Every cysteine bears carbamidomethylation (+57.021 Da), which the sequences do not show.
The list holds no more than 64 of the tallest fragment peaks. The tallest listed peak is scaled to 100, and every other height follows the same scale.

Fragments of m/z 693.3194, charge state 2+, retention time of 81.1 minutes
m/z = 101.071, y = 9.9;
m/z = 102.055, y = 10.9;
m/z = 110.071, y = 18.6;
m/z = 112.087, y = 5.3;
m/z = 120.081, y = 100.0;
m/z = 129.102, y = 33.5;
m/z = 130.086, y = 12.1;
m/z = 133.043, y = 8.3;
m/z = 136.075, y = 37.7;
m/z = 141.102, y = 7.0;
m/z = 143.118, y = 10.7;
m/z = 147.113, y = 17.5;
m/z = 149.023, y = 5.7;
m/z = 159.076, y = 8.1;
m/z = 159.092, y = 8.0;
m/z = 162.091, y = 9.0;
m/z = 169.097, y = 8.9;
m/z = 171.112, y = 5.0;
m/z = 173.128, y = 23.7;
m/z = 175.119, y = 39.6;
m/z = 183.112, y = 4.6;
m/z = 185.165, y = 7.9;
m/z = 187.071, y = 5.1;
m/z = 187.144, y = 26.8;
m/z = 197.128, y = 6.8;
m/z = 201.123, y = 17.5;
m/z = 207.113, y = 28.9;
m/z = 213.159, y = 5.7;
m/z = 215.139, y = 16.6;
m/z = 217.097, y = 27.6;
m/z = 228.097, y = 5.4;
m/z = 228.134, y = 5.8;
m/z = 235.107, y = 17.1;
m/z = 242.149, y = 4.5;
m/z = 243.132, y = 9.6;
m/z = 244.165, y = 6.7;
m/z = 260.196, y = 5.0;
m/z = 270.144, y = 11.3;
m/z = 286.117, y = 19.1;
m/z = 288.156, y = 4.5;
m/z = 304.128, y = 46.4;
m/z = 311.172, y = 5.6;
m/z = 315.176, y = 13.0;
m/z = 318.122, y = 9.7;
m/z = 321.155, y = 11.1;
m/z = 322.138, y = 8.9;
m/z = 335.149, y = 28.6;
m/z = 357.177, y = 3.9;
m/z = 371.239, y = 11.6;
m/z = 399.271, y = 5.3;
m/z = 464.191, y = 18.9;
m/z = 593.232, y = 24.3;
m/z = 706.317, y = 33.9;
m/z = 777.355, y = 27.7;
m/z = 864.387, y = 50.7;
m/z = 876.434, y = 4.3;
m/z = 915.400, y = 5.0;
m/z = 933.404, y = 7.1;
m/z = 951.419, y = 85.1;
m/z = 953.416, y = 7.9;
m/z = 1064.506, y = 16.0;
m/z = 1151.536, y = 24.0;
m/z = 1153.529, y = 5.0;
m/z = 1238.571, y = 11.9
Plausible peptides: {"FSSLSSAIEECR": "99%"}
Modifications: only the fixed ones | Mass error: -3.6 ppm | Intensity explained: 67% | Source protein: Dipeptidyl peptidase 3 (G4VG40) | Taxon: Schistosoma mansoni
Fragment matches: 120.081 (imm. F), 951.419 (y(8)), 864.387 (y(7)), 304.128 (b(3)-H2O), 175.119 (y(1)), 706.317 (y(5)), 207.113 (a(2)), 335.149 (y(2)), 777.355 (y(6)), 217.097 (b(2)-H2O), 593.232 (y(4)), 1151.536 (y(10)), 173.128 (int. SL-CO), 464.191 (y(3)), 201.123 (int. SL), 235.107 (b(2)), 215.139 (int. IE-CO), 1064.506 (y(9)), 1238.571 (y(11)), 270.144 (int. SSL-H2O), 102.055 (imm. E), 318.122 (y(2)-NH3), 243.132 (int. IE), 322.138 (b(3)), 133.043 (imm. C(cam)), 159.076 (int. SA), 933.404 (y(8)-H2O), 112.087 (imm. R-NH3), 183.112 (int. SL-H2O), 288.156 (int. SSL)

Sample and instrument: Taxon: Schistosoma mansoni. Sample details: material: male posterior third (back end); time: adult, 45 days after mouse infection; sex: male. The enzyme used for digestion was trypsin.